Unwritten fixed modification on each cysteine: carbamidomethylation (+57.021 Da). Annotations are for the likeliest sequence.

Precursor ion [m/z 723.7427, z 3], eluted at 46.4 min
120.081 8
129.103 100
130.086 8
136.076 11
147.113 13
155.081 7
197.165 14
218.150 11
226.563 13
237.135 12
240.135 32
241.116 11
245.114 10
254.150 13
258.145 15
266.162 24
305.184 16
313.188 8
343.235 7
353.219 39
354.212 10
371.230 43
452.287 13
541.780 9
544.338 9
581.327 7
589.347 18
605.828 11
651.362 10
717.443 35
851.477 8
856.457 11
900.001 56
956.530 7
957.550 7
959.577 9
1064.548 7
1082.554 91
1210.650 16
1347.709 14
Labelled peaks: 147.113 -> y1, 218.150 -> y2, 305.184 -> y3, 581.327 -> y5, 856.457 -> y8, 1082.554 -> y10, 541.780 -> y10 2+, 1210.650 -> y11, 605.828 -> y11 2+, 1347.709 -> y12, 851.477 -> y16 2+, 900.001 -> y17 2+, 956.530 -> y18 2+, 258.145 -> b2, 371.230 -> b3, 959.577 -> b9, 544.338 -> b10 2+, 129.103 -> y1-H2O, 130.086 -> y1-NH3, 1064.548 -> y10-H2O, 240.135 -> b2-H2O, 241.116 -> b2-NH3, 353.219 -> b3-H2O, 254.150 -> b5-H2O 2+, 343.235 -> a3, 155.081 -> internal PG, 237.135 -> internal VH, 266.162 -> internal HK, 452.287 -> internal PGVVV, 589.347 -> internal PGVVVH, 120.081 -> imm(F), 136.076 -> imm(Y)
Rank 1: KEIPGVVVHKPEGAFYLSAK
Est. probability: 99%
Could also be: none in contention
Mods: none | Elemental formula: C102H161N25O27 | Intensity explained: 86% | Species: Fervidobacterium pennivorans | Cleavage: one end was not made by the enzyme | Residues whose order the peaks leave open: K1-E2, G5-V8, P11-E12, G13-F15, Y16-L17

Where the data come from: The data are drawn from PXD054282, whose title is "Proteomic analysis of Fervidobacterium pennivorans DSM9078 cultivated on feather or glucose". Sample from Fervidobacterium pennivorans DSM 9078. Recorded for this sample: strain: DSM 9078; genome: CP003260. The protein sample was treated with trypsin for digestion. MS used: Orbitrap Exploris 480.